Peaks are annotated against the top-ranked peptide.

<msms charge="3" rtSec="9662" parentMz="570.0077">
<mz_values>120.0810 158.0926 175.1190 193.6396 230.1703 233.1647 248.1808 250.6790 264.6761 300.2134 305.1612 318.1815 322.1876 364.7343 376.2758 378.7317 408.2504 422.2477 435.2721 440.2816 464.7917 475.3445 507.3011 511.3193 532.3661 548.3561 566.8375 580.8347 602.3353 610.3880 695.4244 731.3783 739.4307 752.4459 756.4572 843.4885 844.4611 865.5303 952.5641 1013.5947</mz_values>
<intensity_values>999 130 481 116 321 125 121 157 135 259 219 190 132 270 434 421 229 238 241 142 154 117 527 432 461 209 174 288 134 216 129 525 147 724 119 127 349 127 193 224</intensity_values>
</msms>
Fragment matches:
120.0810,immonium F
158.0926,y1-NH3
175.1190,y1
193.6396,b1 2+
230.1703,cleaved tag
264.6761,b3 2+
305.1612,y2-NH3
318.1815,internal LGF
322.1876,y2
378.7317,b5 2+
422.2477,b6 2+
435.2721,y3
440.2816,b2-NH3
507.3011,b8 2+
511.3193,b3-NH3
548.3561,y4
580.8347,b9 2+
610.3880,b4-NH3
695.4244,y5
739.4307,b5-NH3
752.4459,y6
756.4572,b5
843.4885,b6
865.5303,y7
952.5641,y8
1013.5947,b8
Top candidate: (+229.16)-RAAVESLGFILFR (prob. 99%)
Modified residues: a TMT 6/10/11-plex tag on the N-terminus
Molecular formula: C77[13C]4H131N20[15N]O19
Calculated monoisotopic mass: 1707.0035 Da
Share of listed intensity explained: 67%
Bond coverage: 10 of 12
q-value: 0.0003
Protein: 26S proteasome non-ATPase regulatory subunit 1 (PSMD1, Q99460)
Location: 616-628
Neutral mass: 1707.001 Da

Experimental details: Sample source (organism): Homo sapiens. Experimental condition: material: lung tissue; clinical group: never-smoker lung adenocarcinoma without EGFR or ALK alteration; extract: tryptic peptides, high-pH reversed-phase fraction, global proteome; fraction: 5. Enzyme used for proteolysis: trypsin. Mass spectrometer Q Exactive, fragmentation HCD.